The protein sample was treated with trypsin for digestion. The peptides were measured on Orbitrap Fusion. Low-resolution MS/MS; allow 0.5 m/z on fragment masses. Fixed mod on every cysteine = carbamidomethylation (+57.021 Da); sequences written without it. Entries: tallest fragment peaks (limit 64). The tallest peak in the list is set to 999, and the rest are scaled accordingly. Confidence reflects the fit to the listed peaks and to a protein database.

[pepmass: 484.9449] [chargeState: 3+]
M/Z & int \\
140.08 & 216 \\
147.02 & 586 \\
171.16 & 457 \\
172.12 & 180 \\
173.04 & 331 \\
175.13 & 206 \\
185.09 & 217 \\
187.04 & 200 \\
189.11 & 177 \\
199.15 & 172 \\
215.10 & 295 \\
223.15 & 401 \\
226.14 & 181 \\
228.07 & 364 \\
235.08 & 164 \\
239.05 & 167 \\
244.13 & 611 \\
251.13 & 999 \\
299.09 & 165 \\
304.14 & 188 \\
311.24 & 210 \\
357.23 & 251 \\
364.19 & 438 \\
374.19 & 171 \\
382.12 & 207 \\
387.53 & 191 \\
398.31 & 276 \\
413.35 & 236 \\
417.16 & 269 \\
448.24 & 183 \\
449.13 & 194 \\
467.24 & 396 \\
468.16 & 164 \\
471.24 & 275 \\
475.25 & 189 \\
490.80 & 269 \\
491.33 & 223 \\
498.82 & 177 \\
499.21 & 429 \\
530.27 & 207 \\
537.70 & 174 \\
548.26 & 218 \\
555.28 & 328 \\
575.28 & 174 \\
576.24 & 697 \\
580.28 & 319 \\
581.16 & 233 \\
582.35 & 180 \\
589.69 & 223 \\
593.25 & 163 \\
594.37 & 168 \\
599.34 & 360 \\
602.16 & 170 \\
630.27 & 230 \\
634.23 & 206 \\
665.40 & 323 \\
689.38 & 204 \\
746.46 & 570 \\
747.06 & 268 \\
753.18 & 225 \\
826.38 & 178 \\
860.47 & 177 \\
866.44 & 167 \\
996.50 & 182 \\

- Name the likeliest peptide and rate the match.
  ETILHIFQNLPK [very high]

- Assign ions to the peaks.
  y_1	147.02
y_2-H2O	226.14
y_2	244.13
y_3	357.23
y_6++	374.19
y_4	471.24
y_8++	499.21
y_9++	555.28
b_5-H2O	576.24
b_5	594.37
y_5	599.34
b_6-H2O	689.38
y_6	746.46
y_8	996.50